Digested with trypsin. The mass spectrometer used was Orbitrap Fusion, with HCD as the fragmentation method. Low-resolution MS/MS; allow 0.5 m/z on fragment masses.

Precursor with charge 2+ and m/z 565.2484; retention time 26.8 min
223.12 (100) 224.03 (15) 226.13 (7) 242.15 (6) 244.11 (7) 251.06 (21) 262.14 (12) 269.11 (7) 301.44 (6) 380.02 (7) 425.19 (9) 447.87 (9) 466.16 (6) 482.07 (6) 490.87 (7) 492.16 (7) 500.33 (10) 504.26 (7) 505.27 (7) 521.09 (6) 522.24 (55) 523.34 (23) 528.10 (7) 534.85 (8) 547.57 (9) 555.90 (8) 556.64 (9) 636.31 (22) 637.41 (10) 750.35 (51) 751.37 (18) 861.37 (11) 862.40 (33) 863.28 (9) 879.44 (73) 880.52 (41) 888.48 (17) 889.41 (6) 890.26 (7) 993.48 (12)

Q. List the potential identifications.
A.
#1 SYENNPYSR | 0.99

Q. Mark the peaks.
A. 223.12 = a2, 244.11 = y2-H2O, 251.06 = b2, 262.14 = y2, 380.02 = b3, 425.19 = y3, 466.16 = a4, 504.26 = y4-H2O, 522.24 = y4, 523.34 = y4 isotope, 636.31 = y5, 637.41 = y5 isotope, 750.35 = y6, 751.37 = y6 isotope, 861.37 = y7-H2O, 879.44 = y7, 880.52 = y7 isotope

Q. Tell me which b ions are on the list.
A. b2 and b3.

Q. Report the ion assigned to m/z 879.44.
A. The annotation at m/z 879.44 is y7, which stands for the last 7 residues (ENNPYSR), charge 1+.